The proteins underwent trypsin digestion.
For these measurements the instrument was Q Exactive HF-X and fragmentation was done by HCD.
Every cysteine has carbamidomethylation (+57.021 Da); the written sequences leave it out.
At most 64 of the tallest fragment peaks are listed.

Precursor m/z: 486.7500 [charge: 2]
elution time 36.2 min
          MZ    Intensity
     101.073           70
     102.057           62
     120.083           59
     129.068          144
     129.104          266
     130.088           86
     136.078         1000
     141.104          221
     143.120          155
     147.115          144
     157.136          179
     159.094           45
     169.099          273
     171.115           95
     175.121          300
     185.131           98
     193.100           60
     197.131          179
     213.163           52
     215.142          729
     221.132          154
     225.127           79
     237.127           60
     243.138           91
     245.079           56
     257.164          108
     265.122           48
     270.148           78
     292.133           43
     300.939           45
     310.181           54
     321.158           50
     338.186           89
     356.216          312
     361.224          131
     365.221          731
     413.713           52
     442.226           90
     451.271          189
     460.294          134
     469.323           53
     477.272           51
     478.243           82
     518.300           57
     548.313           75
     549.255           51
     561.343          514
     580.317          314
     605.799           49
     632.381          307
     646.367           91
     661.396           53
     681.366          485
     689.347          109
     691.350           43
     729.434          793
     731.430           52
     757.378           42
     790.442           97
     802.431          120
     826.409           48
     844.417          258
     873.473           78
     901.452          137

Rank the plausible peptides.
AGYTEIYR
Match probability: 0.99

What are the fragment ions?
a2 = 101.073; E immonium = 102.057; b2 = 129.068; Y immonium = 136.078; y1 = 175.121; b3 = 292.133; y2-17 = 321.158; y2 = 338.186; y6-18(2+) = 413.713; y7-18(2+) = 442.226; y3 = 451.271; y4 = 580.317; y5 = 681.366; y7 = 901.452
Further peaks fit a co-eluting peptide: EIPATVVSR (2+, m/z 486.29): b2 = 243.138; y3 = 361.224; y4 = 460.294; y5 = 561.343; y6 = 632.381; y7 = 729.434